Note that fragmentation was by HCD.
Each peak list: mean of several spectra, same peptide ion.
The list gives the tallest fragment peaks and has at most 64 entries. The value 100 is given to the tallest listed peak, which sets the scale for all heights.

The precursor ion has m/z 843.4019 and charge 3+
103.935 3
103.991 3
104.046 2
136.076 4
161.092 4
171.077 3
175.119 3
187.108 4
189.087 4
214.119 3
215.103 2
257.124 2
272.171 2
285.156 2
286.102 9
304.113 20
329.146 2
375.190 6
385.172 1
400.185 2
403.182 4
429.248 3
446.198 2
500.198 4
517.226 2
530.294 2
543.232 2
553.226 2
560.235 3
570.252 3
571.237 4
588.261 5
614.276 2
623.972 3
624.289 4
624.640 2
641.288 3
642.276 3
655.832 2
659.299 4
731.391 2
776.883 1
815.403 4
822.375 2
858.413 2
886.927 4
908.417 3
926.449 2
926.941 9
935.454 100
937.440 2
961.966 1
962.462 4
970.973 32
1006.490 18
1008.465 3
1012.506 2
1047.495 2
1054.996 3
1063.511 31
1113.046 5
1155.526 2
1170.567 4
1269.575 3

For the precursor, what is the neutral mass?
The value is 2527.184 Da, the product of (m/z − 1.00728) and 3.

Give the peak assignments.
175.119,y1 +R
731.391,y7
655.832,y12^2
776.883,y14^2 +QN
858.413,y15^2 +Y
886.927,y16^2 +G
935.454,y17^2 +P
970.973,y18^2 +A
1006.490,y19^2 +A
1063.511,y20^2 +N
1113.046,y21^2 +V
1170.567,y22^2 +D
189.087,b2 +TS
304.113,b3 +D
403.182,b4 +V
517.226,b5 +N
588.261,b6 +A
659.299,b7 +A
1047.495,y10-NH3
926.449,y17-H2O^2
926.941,y17-NH3^2
961.966,y18-H2O^2
962.462,y18-NH3^2
1054.996,y20-NH3^2
171.077,b2-H2O
286.102,b3-H2O
385.172,b4-H2O
500.198,b5-NH3
570.252,b6-H2O
571.237,b6-NH3
641.288,b7-H2O
642.276,b7-NH3
161.092,a2
375.190,a4
187.108,int DV-CO
214.119,int VN
215.103,int DV
257.124,int NAA
285.156,int VNA
329.146,int DVN
400.185,int DVNA
446.198,int PGYQ
136.076,Y immonium

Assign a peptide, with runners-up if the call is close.
- TSDVNAAPGYQNFVGFETGANGRR, probability 99%

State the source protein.
Colicin I receptor (cirA, P17315), residues 491 to 514.

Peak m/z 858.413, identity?
The identity of the m/z 858.413 peak is y15^2: the last 15 residues (YQNFVGFETGANGRR), charge 2+.

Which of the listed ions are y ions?
y1, y7, y12, y14, y15, y16, y17, y18, y19, y20, y21 and y22.

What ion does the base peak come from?
The identity of the m/z 935.454 peak is y17^2: the last 17 residues (PGYQNFVGFETGANGRR), charge 2+.